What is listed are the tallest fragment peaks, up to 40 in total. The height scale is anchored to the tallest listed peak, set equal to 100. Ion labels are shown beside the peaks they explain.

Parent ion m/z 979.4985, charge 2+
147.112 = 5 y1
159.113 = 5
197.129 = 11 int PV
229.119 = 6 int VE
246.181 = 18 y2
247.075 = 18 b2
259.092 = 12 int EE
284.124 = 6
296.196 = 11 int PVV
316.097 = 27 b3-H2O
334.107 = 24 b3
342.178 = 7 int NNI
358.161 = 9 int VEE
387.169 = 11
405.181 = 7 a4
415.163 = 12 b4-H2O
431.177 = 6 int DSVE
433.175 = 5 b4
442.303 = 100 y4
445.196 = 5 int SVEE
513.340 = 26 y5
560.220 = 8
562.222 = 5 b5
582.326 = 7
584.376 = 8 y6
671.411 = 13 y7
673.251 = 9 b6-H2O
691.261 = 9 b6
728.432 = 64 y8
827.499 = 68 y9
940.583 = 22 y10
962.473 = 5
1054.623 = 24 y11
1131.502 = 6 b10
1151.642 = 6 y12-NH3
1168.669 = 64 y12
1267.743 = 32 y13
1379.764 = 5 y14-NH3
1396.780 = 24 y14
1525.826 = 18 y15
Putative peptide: MDSVEEVNNIVGSAAPVVK (prob. 99%)
PTMs: none | Monoisotopic mass: 1956.9826 Da | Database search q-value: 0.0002 | From protein: Uncharacterized protein LOC113503390 (LOC113503390, A0A7E5WL96) | Organism: Trichoplusia ni | Precursor neutral mass: 1956.982 Da

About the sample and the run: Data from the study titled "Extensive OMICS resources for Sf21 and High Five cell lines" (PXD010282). Species in the dataset: Spodoptera frugiperda and Trichoplusia ni. Sample details: strain: High Five; material: cells; extract: tryptic peptides, high pH reversed-phase prefractionated; method: MaxQuant Andromeda peak list, HCD FTMS. The enzyme used for digestion was trypsin. Note that fragments of known charge are reported as if singly charged.